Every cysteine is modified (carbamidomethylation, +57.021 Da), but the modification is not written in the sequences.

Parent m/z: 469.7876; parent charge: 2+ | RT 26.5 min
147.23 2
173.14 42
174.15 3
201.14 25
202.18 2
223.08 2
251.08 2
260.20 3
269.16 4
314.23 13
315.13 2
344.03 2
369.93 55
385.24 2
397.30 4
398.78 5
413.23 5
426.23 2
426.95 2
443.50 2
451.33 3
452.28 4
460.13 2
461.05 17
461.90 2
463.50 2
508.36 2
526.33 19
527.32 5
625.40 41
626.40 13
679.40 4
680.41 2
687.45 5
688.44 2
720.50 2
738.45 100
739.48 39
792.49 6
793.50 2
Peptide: SILVEHLK (99%)
PTMs: none; Chemical formula: C43H75N11O12; Bond coverage: 6 of 7; Residues the ladder does not order: S1-I2
Fragment ions: y6 = 738.45 | y6(2+) = 369.93 | a2 = 173.14 | y5 = 625.40 | y6 iso1 = 739.48 | b2 = 201.14 | y4 = 526.33 | parent-H2O(2+) = 461.05 | y5 iso1 = 626.40 | b3 = 314.23 | b7 = 792.49 | y4 iso1 = 527.32 | b4 = 413.23 | y3 = 397.30 | b6 = 679.40 | y2 = 260.20 | b6 iso1 = 680.41 | b7 iso1 = 793.50

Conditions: Conditions of this sample: run type: standard; material: synthetic tryptic peptide pool. The measurements used Orbitrap Fusion ETD as the mass spectrometer and CID for fragmentation. Low-resolution MS/MS; allow 0.5 m/z on fragment masses. No biological sample was used; the peptides were synthesised.